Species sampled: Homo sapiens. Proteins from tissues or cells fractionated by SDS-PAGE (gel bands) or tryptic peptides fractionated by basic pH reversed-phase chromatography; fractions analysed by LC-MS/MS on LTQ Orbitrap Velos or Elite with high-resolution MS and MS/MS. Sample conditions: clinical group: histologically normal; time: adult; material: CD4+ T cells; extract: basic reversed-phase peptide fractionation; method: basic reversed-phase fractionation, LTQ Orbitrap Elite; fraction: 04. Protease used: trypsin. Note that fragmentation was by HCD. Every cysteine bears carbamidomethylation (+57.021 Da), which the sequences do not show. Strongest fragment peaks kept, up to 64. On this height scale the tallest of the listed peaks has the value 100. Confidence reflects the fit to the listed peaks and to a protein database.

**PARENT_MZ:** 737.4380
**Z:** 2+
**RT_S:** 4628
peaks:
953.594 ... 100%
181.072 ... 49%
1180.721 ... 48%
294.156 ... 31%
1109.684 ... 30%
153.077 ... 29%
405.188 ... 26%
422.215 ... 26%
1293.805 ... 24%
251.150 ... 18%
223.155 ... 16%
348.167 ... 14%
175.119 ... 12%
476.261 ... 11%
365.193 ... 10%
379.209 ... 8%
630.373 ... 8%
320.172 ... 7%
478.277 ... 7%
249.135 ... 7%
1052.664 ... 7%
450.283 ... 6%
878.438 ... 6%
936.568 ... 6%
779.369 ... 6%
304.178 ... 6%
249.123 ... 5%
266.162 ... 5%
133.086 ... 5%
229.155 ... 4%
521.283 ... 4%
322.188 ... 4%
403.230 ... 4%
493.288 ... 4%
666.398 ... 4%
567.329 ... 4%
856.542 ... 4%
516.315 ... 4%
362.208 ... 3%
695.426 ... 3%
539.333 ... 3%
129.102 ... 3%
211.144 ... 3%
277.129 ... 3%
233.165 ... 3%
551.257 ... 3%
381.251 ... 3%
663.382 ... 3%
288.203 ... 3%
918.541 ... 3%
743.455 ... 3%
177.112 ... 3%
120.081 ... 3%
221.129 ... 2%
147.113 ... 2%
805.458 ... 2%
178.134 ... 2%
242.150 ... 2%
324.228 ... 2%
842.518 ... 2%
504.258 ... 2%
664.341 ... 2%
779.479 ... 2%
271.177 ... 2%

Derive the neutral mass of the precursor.
It comes to 1472.861 Da, via (m/z − 1.00728) × 2.

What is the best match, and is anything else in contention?
#1 [Carbamyl]-HLAGVPLIGWVLR (prob. 99%)

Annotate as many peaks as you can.
* 953.594 = y8
* 181.072 = b1
* 1180.721 = y11
* 294.156 = b2
* 1109.684 = y10
* 153.077 = a1
* 422.215 = b4
* 1293.805 = y12
* 175.119 = y1
* 365.193 = b3
* 630.373 = y5
* 1052.664 = y9
* 936.568 = y8-NH3
* 266.162 = a2
* 521.283 = b5
* 493.288 = a5
* 666.398 = int. PLIGWV
* 567.329 = int. PLIGW
* 856.542 = y7
* 211.144 = int. PL
* 381.251 = int. PLIG
* 288.203 = y2
* 743.455 = y6
* 242.150 = int. LAG
* 324.228 = int. PLI
* 271.177 = y2-NH3

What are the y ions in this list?
y1, y2, y5, y6, y7, y8, y9, y10, y11 and y12.

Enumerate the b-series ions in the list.
b1, b2, b3, b4 and b5.

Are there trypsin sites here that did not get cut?
No site was missed.

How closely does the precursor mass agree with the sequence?
The calculated m/z is 737.4381, so the error is -0.1 ppm.